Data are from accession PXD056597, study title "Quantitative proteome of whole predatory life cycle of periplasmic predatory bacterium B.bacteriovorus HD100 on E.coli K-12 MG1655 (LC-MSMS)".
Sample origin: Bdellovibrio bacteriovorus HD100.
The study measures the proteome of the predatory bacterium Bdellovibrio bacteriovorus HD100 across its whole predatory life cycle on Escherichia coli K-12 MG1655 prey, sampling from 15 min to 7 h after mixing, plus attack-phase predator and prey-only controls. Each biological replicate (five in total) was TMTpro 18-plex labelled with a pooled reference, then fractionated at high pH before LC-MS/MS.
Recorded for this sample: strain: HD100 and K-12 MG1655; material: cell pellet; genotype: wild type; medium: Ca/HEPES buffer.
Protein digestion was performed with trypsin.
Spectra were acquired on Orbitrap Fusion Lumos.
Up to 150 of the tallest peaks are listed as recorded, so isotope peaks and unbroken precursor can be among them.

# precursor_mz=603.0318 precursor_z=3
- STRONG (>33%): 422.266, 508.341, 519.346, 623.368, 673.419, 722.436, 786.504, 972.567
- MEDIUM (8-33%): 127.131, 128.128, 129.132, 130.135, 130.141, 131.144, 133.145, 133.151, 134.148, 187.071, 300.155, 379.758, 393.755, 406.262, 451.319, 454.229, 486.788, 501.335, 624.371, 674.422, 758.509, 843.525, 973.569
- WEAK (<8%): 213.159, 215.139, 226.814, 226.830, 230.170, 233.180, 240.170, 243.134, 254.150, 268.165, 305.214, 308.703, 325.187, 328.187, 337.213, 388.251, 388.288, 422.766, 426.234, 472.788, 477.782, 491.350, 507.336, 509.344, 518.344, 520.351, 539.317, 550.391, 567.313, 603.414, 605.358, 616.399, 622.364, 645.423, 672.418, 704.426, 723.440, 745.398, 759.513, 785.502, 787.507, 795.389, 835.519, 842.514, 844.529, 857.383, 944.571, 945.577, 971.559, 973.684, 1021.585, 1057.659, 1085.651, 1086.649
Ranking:
- [TMTpro]-TLPGIGELVDGK[TMTpro], probability 99%
Molecular formula: C69[13C]14H141N15[15N]4O24 | Explained intensity: 84% | Cleavages seen: 11 of 11 | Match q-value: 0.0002 | Protein match: Nucleotide sugar epimerase/dehydratase (wbpM, Q6MMD5) | Residues: 247-258 | Protein's organism: Bdellovibrio bacteriovorus | Measured neutral mass: 1806.074 Da
Fragment assignments: 451.319 -> y1, 508.341 -> y2, 623.368 -> y3, 722.436 -> y4, 835.519 -> y5, 1021.585 -> y7, 406.262 -> b1, 519.346 -> b2, 616.399 -> b3, 673.419 -> b4, 786.504 -> b5, 843.525 -> b6, 972.567 -> b7, 1085.651 -> b8, 605.358 -> y3-H2O, 704.426 -> y4-H2O, 501.335 -> b2-H2O, 491.350 -> a2, 645.423 -> a4, 758.509 -> a5, 944.571 -> a7, 1057.659 -> a8, 187.071 -> GE internal, 213.159 -> LV internal, 215.139 -> EL-CO internal, 243.134 -> EL internal, 268.165 -> LPG internal, 300.155 -> IGE internal, 325.187 -> PGIG internal, 328.187 -> LVD internal, 454.229 -> PGIGE internal, 567.313 -> PGIGEL internal, 305.214 -> tag ion, 127.131 -> reporter, 128.128 -> reporter, 129.132 -> reporter, 130.135 -> reporter, 130.141 -> reporter, 131.144 -> reporter, 133.145 -> reporter, 133.151 -> reporter, 134.148 -> reporter, 509.344 -> y2 iso1, 520.351 -> b2 iso1, 624.371 -> y3 iso1, 674.422 -> b4 iso1, 723.440 -> y4 iso1, 759.513 -> a5 iso1, 787.507 -> b5 iso1, 844.529 -> b6 iso1, 945.577 -> a7 iso1, 973.569 -> b7 iso1, 1086.649 -> b8 iso1